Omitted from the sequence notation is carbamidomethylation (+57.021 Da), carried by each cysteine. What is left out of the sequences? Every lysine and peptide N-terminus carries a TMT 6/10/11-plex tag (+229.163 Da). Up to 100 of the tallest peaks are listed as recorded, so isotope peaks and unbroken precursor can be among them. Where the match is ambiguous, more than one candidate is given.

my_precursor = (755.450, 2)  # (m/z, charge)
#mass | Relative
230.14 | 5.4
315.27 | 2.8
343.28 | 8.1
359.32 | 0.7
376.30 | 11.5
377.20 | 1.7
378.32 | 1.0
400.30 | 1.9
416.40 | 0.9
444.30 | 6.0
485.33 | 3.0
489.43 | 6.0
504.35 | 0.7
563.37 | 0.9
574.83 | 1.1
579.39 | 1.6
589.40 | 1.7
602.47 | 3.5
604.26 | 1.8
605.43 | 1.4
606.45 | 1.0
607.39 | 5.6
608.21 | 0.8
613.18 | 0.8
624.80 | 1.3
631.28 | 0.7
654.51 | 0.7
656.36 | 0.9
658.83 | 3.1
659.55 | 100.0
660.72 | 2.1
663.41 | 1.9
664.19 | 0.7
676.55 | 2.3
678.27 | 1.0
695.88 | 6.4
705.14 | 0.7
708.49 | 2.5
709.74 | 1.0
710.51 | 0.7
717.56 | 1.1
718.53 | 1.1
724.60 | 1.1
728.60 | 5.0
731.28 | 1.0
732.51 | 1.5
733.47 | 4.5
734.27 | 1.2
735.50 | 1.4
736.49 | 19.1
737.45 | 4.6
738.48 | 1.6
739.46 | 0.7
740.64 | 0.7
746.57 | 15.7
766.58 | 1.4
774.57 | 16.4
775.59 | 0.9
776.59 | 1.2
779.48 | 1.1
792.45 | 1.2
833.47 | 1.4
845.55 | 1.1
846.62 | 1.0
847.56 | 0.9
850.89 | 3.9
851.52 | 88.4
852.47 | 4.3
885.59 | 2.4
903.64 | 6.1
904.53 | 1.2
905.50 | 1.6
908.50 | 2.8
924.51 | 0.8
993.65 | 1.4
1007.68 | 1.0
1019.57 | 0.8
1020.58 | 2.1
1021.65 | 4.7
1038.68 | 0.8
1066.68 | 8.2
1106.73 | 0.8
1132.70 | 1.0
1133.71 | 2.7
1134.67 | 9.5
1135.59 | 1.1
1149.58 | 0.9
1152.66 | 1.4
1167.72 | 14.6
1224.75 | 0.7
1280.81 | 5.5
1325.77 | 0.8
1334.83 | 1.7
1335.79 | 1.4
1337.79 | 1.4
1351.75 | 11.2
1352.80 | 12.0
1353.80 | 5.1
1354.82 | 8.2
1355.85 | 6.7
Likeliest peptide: LTYEN[+0.9840]GLLK
Match probability: 0.99
Molecular formula: C64[13C]8H118N12[15N]2O20
Backbone bonds with an ion: 8 of 8
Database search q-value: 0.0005
Source protein: Cation-independent mannose-6-phosphate receptor (IGF2R, P11717)
Neutral mass: 1508.885 Da
Stretches of unproven order: none
What each peak is:
y4 659.55
b5 851.52
b4 736.49
y5 774.57
parent-H2O++ 746.57
y8 1167.72
y1 376.30
b8 1134.67
y7 1066.68
b1 343.28
y6 903.64
y2 489.43
b2 444.30
b3 607.39
b7 1021.65
b4 isotope 737.45
b5 isotope 852.47
y3 602.47
a1 315.27
b6 908.50
a4 708.49
y6-H2O 885.59
y4 isotope 660.72
y1 isotope 377.20
y6 isotope 904.53
b8 isotope 1135.59
y5 isotope 775.59
b3 isotope 608.21

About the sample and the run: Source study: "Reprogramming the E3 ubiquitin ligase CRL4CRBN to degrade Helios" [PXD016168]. The sample was taken from Homo sapiens. Digestion protease: trypsin. Run on Orbitrap Fusion Lumos, fragmented with CID. Fragment m/z values are accurate only to about 0.5.